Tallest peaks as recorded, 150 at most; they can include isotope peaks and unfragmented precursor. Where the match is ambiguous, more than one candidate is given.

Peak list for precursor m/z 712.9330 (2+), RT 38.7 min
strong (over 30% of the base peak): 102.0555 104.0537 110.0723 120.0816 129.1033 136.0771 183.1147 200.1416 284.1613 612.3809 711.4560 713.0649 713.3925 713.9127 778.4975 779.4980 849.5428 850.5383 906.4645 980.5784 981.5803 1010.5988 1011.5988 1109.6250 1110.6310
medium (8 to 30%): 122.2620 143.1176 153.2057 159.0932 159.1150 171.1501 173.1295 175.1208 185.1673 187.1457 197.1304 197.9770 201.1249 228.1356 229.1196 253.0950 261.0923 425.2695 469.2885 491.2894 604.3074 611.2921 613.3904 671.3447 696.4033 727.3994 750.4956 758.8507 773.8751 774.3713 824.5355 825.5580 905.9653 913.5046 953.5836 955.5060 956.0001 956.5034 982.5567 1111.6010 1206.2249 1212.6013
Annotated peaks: y1 +R = 175.1208; y5 = 612.3809; y7 +LV = 824.5355; y8 +E = 953.5836; y9 +G = 1010.5988; b2 +VT = 201.1249; b2-H2O = 183.1147; b3-H2O = 284.1613; b7-H2O = 696.4033; a2 = 173.1295; immonium E = 102.0555; y9 M+1 = 1011.5988
Likeliest peptide: VTTLGELVPILNR, 99%
Mods: none
Calculated mass: 1423.8399 Da
Backbone bonds with an ion: 6 of 12
Species: Acididesulfobacillus acetoxydans

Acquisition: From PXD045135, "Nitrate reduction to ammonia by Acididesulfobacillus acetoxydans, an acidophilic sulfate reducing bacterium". Species sampled: Acididesulfobacillus acetoxydans. Sample details: strain: DSM 29876; material: cells; medium: anoxic basal medium with glycerol and yeast extract; time: mid-exponential phase; treatment: nitrate as electron acceptor (20 mM nitrate). The protein sample was treated with trypsin for digestion. MS/MS on Orbitrap Exploris 480, fragmentation by HCD.